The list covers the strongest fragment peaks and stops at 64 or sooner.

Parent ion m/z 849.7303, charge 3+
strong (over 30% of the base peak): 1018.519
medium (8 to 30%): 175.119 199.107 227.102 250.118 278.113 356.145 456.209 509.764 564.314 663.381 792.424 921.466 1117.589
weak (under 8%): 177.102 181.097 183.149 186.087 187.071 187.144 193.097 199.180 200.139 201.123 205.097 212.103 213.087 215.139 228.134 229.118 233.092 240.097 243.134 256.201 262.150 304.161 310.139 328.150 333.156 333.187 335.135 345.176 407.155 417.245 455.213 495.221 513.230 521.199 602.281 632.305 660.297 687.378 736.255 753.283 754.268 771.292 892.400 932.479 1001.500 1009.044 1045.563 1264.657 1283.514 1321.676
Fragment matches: y1 = 175.119, y2 = 304.161, y3 = 417.245, y4 = 564.314, y5 = 663.381, y6 = 792.424, y7 = 921.466, y8 = 1018.519, y8(2+) = 509.764, y9 = 1117.589, y10 = 1264.657, y11 = 1321.676, b2 = 278.113, b3 = 335.135, b5 = 521.199, b7 = 771.292, b12 = 1283.514, y8-17 = 1001.500, b7-18 = 753.283, b7-17 = 754.268, a2 = 250.118, internal GF-28 = 177.102, internal PT-18 = 181.097, internal QG = 186.087, internal AD = 187.071, internal PT = 199.107, internal EV-28 = 201.123, internal GF = 205.097, internal LE-28 = 215.139, internal PE = 227.102, internal EV = 229.118, internal LE = 243.134, internal PTE-18 = 310.139, internal PTE = 328.150, internal QGF = 333.156, internal PEE = 356.145, internal YGAD = 407.155, internal VPEE = 455.213, internal PTEQ = 456.209, internal PTEQG = 513.230, internal PEEVF = 602.281, internal PTEQGF = 660.297
Likeliest peptide: NYGADSYPTEQGFVPEEVFLER (almost certain)
Modifications: none
Calculated mass: 2546.1601 Da
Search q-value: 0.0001
From protein: Alcohol dehydrogenase, iron-dependent (adhE, C7GES6)
Species: Roseburia intestinalis

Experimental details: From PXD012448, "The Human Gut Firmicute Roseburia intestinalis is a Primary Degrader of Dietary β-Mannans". The sample analysed here came from Roseburia intestinalis L1-82. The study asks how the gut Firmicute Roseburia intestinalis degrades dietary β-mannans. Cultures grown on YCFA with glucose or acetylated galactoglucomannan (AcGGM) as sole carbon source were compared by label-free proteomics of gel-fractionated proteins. Conditions of this sample: strain: L1-82; genome: PRJNA30005; medium: YCFA with 0.5% glucose; time: mid-exponential phase. Peptides were produced with trypsin as the protease. Peptides were fragmented with HCD and the spectra were recorded on Q Exactive.